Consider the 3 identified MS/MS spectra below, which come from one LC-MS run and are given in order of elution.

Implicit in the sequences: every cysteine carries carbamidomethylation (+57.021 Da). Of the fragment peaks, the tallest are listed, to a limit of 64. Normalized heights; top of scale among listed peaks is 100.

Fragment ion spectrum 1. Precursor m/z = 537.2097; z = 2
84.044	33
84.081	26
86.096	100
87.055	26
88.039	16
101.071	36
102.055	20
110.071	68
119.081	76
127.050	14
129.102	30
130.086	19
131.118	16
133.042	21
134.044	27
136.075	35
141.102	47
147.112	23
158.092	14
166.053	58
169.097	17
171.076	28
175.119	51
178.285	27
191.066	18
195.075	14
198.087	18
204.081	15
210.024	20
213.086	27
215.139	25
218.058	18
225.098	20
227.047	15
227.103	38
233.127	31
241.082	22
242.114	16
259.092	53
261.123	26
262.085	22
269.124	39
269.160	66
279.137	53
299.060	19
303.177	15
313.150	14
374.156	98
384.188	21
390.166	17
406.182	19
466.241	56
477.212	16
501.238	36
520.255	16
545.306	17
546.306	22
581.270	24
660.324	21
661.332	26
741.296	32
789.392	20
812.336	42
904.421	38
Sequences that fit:
1. TCACDSGFR | high
Fragment ions: 466.24 [y4]; 175.12 [y1]; 812.34 [y7]; 741.30 [y6]; 581.27 [y5]; 262.09 [b2]; 133.04 [Imm-C(cam)]; 88.04 [Imm-D]; 158.09 [y1-NH3]

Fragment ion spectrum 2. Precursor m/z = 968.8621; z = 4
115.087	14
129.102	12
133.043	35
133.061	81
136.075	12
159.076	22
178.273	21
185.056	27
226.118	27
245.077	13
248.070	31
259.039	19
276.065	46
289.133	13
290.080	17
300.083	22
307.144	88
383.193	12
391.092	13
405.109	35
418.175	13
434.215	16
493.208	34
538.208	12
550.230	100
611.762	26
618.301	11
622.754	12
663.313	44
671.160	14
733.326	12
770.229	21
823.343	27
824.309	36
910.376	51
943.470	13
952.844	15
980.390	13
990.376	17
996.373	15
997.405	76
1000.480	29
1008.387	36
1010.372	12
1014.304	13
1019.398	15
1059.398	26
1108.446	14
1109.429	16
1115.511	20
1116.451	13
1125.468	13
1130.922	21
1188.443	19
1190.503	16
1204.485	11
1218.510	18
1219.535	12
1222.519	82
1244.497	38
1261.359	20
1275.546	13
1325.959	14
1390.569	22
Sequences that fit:
1. DCDGGYRPSPLGDSCEDVDECEDPQSSCLGGECK and a sodium ion in place of a proton (+21.982 Da), position not fixed by the fragments | high
Fragment ions: 550.23 [y5]; 307.14 [y2]; 1222.52 [y11]; 997.41 [y9]; 910.38 [y8]; 276.07 [b2]; 663.31 [y6]; 1008.39 [b9]; 133.04 [Imm-C(cam)]; 405.11 [internal-CED]; 493.21 [y4]; 248.07 [a2]; 226.12 [internal-PQ]; 823.34 [y7]; 611.76 [y11++]; 1390.57 [b13]; 1218.51 [b11]; 290.08 [internal-CE]; 990.38 [b9-H2O]; 434.22 [internal-GGYR]; 996.37 [y17++]; 1108.45 [y10-NH3]; 1325.96 [b23++]; 1275.55 [b12]; 1125.47 [y10]; 980.39 [y9-NH3]; 418.18 [y3-H2O]; 245.08 [internal-ED]; 391.09 [b3]; 289.13 [y2-H2O]; 383.19 [internal-PLGD]; 136.08 [Imm-Y]; 129.10 [y1-H2O]

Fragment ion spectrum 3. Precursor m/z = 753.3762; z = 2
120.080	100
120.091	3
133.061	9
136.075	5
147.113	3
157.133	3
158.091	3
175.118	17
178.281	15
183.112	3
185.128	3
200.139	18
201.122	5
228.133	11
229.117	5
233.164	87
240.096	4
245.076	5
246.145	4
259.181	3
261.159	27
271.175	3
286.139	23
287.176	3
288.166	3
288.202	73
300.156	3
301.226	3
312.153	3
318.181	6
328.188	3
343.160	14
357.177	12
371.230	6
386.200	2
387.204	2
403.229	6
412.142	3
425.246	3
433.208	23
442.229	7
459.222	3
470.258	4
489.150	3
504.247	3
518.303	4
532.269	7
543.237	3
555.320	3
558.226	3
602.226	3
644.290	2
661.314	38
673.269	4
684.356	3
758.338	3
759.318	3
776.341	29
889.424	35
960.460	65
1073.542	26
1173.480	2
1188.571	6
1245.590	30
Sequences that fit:
1. FLGDIALDEEDLR | very high
Fragment ions: 120.08 [Imm-F]; 233.16 [a2]; 288.20 [y2]; 960.46 [y8]; 661.31 [y5]; 889.42 [y7]; 1245.59 [y11]; 776.34 [y6]; 261.16 [b2]; 1073.54 [y9]; 433.21 [b4]; 286.14 [internal-LGD]; 175.12 [y1]; 357.18 [internal-GDIA]; 532.27 [y4]; 1188.57 [y10]; 403.23 [y3]; 318.18 [b3]; 229.12 [internal-DI]; 201.12 [internal-DI-CO]; 245.08 [internal-DE]; 157.13 [internal-IA-CO]; 185.13 [internal-IA]; 300.16 [internal-DIA]; 271.18 [y2-NH3]; 158.09 [y1-NH3]; 759.32 [y6-NH3]; 386.20 [y3-NH3]; 644.29 [y5-NH3]

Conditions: The sample was sourced from Homo sapiens. The study asks how leader and follower cell subpopulations, isolated from a collectively invading cancer cell population by image-guided selection (SaGA), communicate during cooperative invasion. Conditioned media from the two subpopulations were compared by label-free proteomics to define differences in their secreted proteins. Recorded for this sample: material: conditioned medium; strain: follower subpopulation. The proteins underwent trypsin digestion. Setup: Thermo Orbitrap Fusion Lumos Tribrid, HCD.